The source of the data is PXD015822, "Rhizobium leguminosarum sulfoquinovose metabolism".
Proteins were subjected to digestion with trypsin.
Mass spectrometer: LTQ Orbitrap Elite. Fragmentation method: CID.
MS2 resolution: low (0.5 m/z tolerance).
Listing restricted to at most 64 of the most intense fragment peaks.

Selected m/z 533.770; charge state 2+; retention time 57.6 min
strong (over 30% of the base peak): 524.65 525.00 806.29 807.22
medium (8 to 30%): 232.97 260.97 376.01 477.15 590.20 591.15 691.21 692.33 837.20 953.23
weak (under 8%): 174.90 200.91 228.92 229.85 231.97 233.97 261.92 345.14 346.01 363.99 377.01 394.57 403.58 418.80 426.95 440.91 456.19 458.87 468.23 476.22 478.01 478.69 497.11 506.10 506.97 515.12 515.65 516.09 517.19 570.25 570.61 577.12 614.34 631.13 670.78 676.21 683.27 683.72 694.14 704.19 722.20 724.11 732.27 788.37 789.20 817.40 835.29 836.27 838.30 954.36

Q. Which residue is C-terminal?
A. Arginine (R)

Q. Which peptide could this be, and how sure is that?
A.
#1 IFDTGGMLGR (confidence 99%)

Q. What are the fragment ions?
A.
- 806.29: y8
- 524.65: parent-H2O++
- 807.22: y8 isotope
- 590.20: y6
- 691.21: y7
- 232.97: a2
- 477.15: b4
- 260.97: b2
- 376.01: b3
- 953.23: y9
- 692.33: y7 isotope
- 835.29: b8
- 231.97: y2
- 345.14: y3
- 476.22: y4
- 722.20: b7
- 954.36: y9 isotope
- 478.01: b4 isotope
- 377.01: b3 isotope
- 515.12: y5-H2O
- 403.58: y8++
- 174.90: y1
- 704.19: b7-H2O

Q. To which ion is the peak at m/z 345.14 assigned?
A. The m/z 345.14 peak is y3, meaning the last 3 residues (LGR), charge 1+.